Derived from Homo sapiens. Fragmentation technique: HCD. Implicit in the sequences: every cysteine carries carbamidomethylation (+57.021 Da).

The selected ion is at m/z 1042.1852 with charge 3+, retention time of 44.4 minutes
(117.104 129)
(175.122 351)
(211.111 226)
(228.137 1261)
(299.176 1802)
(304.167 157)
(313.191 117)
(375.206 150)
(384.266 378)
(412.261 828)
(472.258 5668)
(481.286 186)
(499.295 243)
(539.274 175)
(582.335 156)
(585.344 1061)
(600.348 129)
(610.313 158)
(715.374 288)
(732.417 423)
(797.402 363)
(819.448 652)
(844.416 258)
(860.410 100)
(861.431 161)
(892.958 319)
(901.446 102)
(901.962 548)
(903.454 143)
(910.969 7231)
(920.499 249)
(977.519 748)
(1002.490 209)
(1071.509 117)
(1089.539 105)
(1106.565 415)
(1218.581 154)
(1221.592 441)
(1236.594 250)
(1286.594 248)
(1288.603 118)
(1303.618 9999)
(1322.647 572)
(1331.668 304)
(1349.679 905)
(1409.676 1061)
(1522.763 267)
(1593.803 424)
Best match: (+42.01)-YCNARSPLGSRVQALSTDEGTSFLPAER
Estimated confidence: confident
Also possible: none
Mods: acetylation on the N-terminus
Monoisotopic mass: 3123.5044 Da
Mass error: +9.4 ppm
Share of listed intensity explained: 63%
Residues the ladder does not order: Y1-R11
Annotated peaks:
* 910.969 = y17^2
* 472.258 = y4
* 299.176 = internal VQA
* 228.137 = internal VQ
* 1409.676 = y13
* 585.344 = y5
* 412.261 = internal VQAL
* 977.519 = y9
* 819.448 = y7
* 1322.647 = y12
* 901.962 = b16^2
* 1221.592 = y11
* 1593.803 = y15
* 732.417 = y6
* 1106.565 = y10
* 797.402 = y15^2
* 175.122 = y1
* 892.958 = b16-H2O^2
* 1522.763 = y14
* 920.499 = y8
* 861.431 = y16^2
* 304.167 = y2
* 375.206 = y3
* 313.191 = internal QAL
* 1089.539 = y10-NH3